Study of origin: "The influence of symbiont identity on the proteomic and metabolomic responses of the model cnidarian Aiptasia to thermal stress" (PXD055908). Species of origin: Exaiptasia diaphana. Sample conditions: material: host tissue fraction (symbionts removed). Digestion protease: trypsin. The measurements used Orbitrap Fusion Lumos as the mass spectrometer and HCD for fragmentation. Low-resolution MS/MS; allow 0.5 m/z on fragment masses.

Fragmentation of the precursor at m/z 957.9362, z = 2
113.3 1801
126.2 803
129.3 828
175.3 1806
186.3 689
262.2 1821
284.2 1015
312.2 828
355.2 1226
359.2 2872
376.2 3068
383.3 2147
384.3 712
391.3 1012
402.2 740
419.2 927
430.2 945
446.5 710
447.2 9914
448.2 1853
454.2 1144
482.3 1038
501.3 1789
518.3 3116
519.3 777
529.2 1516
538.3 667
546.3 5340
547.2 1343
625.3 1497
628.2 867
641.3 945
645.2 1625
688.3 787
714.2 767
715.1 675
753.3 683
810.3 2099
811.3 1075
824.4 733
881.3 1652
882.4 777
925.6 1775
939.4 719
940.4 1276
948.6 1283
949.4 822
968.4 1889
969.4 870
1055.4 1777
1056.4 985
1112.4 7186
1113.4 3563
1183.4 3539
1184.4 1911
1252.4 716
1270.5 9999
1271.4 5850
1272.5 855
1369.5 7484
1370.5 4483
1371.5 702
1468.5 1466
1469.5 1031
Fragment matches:
ion	m/z
y13	1270.5
b4	447.2
y14	1369.5
y11	1112.4
y13 isotope	1271.4
b5	546.3
y14 isotope	1370.5
y11 isotope	1113.4
y12	1183.4
a5	518.3
b3	376.2
b3-NH3	359.2
y7	810.3
y12 isotope	1184.4
y9	968.4
b4 isotope	448.2
b2	262.2
y1	175.3
y10	1055.4
y8	881.3
b6	645.2
b5-NH3	529.2
y5	625.3
y15	1468.5
b5 isotope	547.2
prec-H2O++	948.6
y7 isotope	811.3
y15 isotope	1469.5
y3	391.3
y10 isotope	1056.4
b4-NH3	430.2
a4	419.2
y9 isotope	969.4
b6-NH3	628.2
y8 isotope	882.4
b7-H2O	714.2
y13-H2O	1252.4
y6	753.3
y4	538.3
Interpretation: (+57.02)-M(+15.99)GNAVVSAGSSAGQSFSER (confidence 60%)
Neutral mass: 1913.858 Da